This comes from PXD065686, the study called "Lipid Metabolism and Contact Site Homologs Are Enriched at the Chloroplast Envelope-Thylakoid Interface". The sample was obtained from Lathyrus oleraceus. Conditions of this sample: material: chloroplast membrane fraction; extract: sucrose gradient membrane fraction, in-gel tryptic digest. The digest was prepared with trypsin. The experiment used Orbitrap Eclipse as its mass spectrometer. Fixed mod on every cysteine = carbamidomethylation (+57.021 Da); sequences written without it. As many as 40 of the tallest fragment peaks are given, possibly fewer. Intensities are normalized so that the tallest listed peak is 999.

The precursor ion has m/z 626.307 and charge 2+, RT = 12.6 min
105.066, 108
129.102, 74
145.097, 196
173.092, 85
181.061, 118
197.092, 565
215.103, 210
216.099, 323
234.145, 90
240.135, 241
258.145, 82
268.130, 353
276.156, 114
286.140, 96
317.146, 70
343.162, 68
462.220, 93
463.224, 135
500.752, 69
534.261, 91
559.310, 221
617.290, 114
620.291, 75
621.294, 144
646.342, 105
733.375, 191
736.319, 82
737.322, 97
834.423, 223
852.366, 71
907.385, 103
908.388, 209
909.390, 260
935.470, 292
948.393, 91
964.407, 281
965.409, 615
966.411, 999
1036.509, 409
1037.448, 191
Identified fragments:
y2 +SK: 234.145
y5 +PVE: 559.310
y6 +S: 646.342
y7 +S: 733.375
y8 +T: 834.423
y9 +T: 935.470
y10 +T: 1036.509
b2 +SQ: 216.099
b3 +T: 317.146
y1-H2O: 129.102
Possible identities:
  SQTTTSSPVESK: confident
Mods: none | Calculated mass: 1250.5990 Da | Share of listed intensity explained: 25% | Protein: Lipoxygenase (KIW84_071989, A0A9D4VJQ2) | Taxon: Pisum sativum | Residues whose order the peaks leave open: S1-Q2, P8-E10, S11-K12